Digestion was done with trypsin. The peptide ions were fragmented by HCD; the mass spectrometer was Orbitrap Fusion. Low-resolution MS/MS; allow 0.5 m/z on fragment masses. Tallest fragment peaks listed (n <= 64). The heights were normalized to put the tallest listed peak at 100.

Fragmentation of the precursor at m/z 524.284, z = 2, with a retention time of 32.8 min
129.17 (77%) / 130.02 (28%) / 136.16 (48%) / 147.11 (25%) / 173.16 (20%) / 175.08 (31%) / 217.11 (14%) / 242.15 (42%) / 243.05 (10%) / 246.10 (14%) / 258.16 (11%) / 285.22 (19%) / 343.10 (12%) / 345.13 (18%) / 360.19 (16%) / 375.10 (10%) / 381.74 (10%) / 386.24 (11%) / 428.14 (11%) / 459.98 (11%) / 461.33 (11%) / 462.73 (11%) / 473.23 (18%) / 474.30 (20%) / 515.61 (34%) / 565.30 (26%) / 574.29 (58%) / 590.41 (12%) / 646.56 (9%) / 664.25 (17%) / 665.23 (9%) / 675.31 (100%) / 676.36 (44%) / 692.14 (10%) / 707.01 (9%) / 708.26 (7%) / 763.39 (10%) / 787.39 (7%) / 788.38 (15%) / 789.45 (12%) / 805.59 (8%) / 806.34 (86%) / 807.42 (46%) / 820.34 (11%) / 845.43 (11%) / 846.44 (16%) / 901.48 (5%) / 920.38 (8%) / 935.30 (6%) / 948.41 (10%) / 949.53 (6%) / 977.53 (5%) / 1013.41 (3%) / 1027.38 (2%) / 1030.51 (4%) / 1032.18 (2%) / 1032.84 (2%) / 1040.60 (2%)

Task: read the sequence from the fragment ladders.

For the precursor at m/z 524.284 in charge state 2+, the neutral mass is 1046.553 Da.

We read the y series from the C-terminus, starting from water plus a proton (19.018):
y1 175.08: +156.06 = R
y2 246.10: +71.02 = A
y3 360.19: +114.09 = N
y4 473.23: +113.04 = L/I
y5 574.29: +101.06 = T
y6 675.31: +101.02 = T
y7 806.34: +131.03 = M
Subtracting the last y ion from MH+: 241.22 = perhaps K/Q + L/I (order unknown)

Here is the b series, read from the N-terminus and starting from a proton (1.007):
b? 129.17: +128.16 = perhaps K/Q, or A + G (order unknown)
b? 242.15: +112.98 = L/I
b? 474.30: +232.15 = perhaps C + E, or M + T (order unknown)

That gives (128.16 Da)LMTTLNAR; these steps do not settle the rest. Mass does not tell L from I, so L stands for either.

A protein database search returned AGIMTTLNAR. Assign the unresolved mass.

128.16: AG, 128.059 by calculation
The whole peptide comes to 1046.554 Da, against 1046.553 measured.

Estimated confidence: 0.99
Annotation:
| m/z | ion |
|---|---|
| 129.17 | b2 |
| 175.08 | y1 |
| 242.15 | b3 |
| 246.10 | y2 |
| 343.10 | y3-NH3 |
| 345.13 | a4 |
| 360.19 | y3 |
| 473.23 | y4 |
| 474.30 | b5 |
| 515.61 | precursor-H2O^2+ |
| 574.29 | y5 |
| 675.31 | y6 |
| 676.36 | y6 iso1 |
| 788.38 | y7-H2O |
| 806.34 | y7 |
| 807.42 | y7 iso1 |
| 845.43 | a9 |
| 901.48 | y8-H2O |